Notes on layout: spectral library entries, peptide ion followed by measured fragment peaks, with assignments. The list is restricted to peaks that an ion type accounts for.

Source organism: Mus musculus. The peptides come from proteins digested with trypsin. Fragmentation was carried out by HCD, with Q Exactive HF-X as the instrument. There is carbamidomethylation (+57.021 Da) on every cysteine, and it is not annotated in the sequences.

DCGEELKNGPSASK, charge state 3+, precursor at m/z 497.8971
102.056	115	Imm-E
129.102	944	y1-H2O
130.087	92	y1-NH3
133.044	78	Imm-C(cam)
147.114	182	y1
234.146	164	y2
248.071	155	a2
276.066	328	b2
316.115	271	internal GEE
392.214	86	y4
394.719	71	y8^2+
429.199	73	internal GEEL
451.262	134	y9^2+
489.266	179	y5
506.778	85	y10-H2O^2+
515.783	79	y10^2+
546.292	284	y6
571.790	88	y11-NH3^2+
599.802	103	y12-H2O^2+
600.303	146	y12-NH3^2+
608.812	822	y12^2+
609.309	999	y12^2+ isotope
643.305	104	y7-NH3
660.337	327	y7
788.429	99	y8
ID confidence: very high

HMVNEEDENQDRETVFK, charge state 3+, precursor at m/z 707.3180
102.055	63	Imm-E
110.072	999	Imm-H
120.081	339	Imm-F
129.102	366	y1-H2O
130.087	241	y1-NH3
147.113	444	y1
241.112	190	a2
244.093	79	internal NE
269.107	869	b2
276.172	83	y2-H2O
294.182	527	y2
350.165	168	b3-H2O
368.176	144	b3
390.225	72	y6^2+
393.251	49	y3
494.298	51	y4
568.786	73	y9^2+
611.263	71	b5
633.310	204	y10^2+
690.820	56	y11^2+
701.315	133	parent-H2O^3+
701.645	233	parent-NH3^3+
740.306	58	b6
755.342	60	y12^2+
755.847	65	y12^2+ isotope
813.827	46	b13^2+
819.872	82	y13^2+
855.339	244	b7
864.351	258	b14^2+
876.887	244	y14^2+
904.884	107	b15-H2O^2+
905.381	152	b15-H2O^2+ isotope
913.887	280	b15^2+
917.918	86	y15-NH3^2+
926.423	763	y15^2+
987.425	119	b16^2+
991.943	385	y16^2+
ID confidence: very high

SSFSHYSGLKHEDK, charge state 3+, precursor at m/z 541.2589
102.055	329	Imm-E
110.072	706	Imm-H
120.081	999	Imm-F
129.102	900	y1-H2O
130.087	224	y1-NH3
136.075	89	Imm-Y
147.077	559	a2
147.113	394	y1
175.072	398	b2
223.108	353	internal YS-CO
225.098	246	internal SH
251.102	219	internal YS
262.140	348	y2
264.623	130	y4^2+
304.130	153	b3-H2O
372.166	94	internal FSH
373.171	122	y3-H2O
382.137	98	internal HED
483.236	148	y12^3+
483.570	158	y12^3+ isotope
528.241	331	y4
535.259	194	parent-H2O^3+
538.772	144	y9^2+
598.289	89	y10-H2O^2+
607.298	472	y10^2+
641.819	126	y11-H2O^2+
650.819	547	y11^2+
656.335	114	y5
715.347	144	y12-H2O^2+
724.352	556	y12^2+
738.334	196	b13^2+
767.864	235	y13^2+
826.431	85	y7
913.471	234	y8
1076.524	192	y9
ID confidence: very high